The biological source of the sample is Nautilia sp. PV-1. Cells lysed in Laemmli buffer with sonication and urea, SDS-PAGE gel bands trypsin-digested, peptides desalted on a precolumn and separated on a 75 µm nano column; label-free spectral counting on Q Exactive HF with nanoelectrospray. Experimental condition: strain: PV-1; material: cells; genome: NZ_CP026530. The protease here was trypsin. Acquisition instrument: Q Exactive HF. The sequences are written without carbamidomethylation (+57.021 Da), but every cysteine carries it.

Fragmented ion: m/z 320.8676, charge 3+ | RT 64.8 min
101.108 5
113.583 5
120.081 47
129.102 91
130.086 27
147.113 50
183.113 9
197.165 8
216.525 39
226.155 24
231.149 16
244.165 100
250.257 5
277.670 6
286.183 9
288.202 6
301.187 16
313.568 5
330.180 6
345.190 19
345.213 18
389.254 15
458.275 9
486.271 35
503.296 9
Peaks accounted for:
ion	m/z
y1	147.113
y2	244.165
y3	345.213
b3	389.254
b4	503.296
y1-18	129.102
y1-17	130.086
y2-18	226.155
y5-18^2+	277.670
b4-17	486.271
a1	101.108
immonium F	120.081
Candidates, best first:
1) KIFNLTPK: 0.99
Modified residues: none
Molecular formula: C46H77N11O11
Precursor mass error: +0.6 ppm
Explained intensity: 74%
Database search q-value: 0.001
Source protein: S-adenosylmethionine synthase (metK, B9L8D3)
Order not fixed by the main ion series: K1-F3